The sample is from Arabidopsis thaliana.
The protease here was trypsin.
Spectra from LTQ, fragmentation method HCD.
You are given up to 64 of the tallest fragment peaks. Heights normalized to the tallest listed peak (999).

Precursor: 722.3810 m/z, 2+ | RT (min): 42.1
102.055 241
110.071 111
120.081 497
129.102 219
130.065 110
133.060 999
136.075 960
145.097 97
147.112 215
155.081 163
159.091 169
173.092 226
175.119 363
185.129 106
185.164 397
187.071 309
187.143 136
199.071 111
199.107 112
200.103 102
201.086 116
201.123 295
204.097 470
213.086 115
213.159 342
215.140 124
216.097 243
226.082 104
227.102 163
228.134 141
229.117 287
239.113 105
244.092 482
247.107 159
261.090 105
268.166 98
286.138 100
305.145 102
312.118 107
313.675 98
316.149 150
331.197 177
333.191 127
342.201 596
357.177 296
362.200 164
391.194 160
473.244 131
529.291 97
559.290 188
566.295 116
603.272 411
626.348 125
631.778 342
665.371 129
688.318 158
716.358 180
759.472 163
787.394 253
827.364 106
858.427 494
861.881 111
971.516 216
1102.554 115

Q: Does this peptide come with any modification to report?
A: Nope.

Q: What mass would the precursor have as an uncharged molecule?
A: 1442.747 Da, which is the difference m/z − 1.00728 multiplied by 2.

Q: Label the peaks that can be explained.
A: 175.12 = y1 +R, 391.19 = y3 +SE, 603.27 = y5 +PD, 716.36 = y6 +L, 787.39 = y7 +A, 858.43 = y8 +A, 971.52 = y9 +I, 1102.55 = y10 +M, 213.16 = b2 +LV, 342.20 = b3 +E, 473.24 = b4 +M, 185.16 = a2, 102.06 = E immonium

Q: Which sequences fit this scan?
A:
  LVEMIAALPDSER, probability 99%

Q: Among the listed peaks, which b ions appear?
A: b2, b3 and b4.

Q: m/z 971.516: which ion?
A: mz=971.516; ion=y9; description=the last 9 residues (IAALPDSER), charge 1+